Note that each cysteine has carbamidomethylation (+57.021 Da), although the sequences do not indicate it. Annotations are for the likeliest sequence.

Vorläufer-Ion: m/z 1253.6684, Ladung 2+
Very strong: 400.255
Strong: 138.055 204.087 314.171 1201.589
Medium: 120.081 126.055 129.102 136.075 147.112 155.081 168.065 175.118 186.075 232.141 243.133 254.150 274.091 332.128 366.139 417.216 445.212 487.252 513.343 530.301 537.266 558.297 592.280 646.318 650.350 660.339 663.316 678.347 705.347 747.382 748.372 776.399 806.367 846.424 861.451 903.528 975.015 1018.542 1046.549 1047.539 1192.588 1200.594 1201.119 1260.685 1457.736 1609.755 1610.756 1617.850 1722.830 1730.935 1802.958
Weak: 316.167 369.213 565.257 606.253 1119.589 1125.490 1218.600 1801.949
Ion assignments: 147.112 y1+ +K, 400.255 y4+ +PGV, 513.343 y5+ +L, 903.528 y8+ +NYL, 1018.542 y9+ +D, 1260.685 y11+ +NK, 1617.850 y14+ +DEI, 1730.935 y15+ +I, 1801.949 y16+ +A, 975.015 y17++ +F, 243.133 b2+ +LE, 314.171 b3+ +A, 445.212 b4+ +M, 558.297 b5+ +L, 776.399 b7+ +FA, 129.102 y1-H2O+, 417.216 a4+, 530.301 a5+, 254.150 internal PGV, 316.167 internal AML, 332.128 internal EAM, 120.081 Imm-F, 136.075 Imm-Y, 1802.958 y16+ iso1
Best hit: LEAMLFAIDEINKDNYLLPGVK, probability 99%
Modifications: none
Elemental formula: C115H184N26O34S
Calculated mass: 2505.3189 Da
Precursor error: +1.3 ppm
Cleavages seen: 13 of 21
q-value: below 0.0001
Protein: Metabotropic glutamate receptor 3 (Grm3, Q9QYS2)
Neutral mass: 2505.322 Da
Residues the ladder does not order: L1-E2, D9-I11, N12-K13, N15-L17, P19-V21

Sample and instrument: The sample under study is from Mus musculus. Experimental condition: genotype: wild type; material: forebrain; extract: integral membrane fraction (carbonate-extracted); time: adult. The protein sample was treated with trypsin for digestion.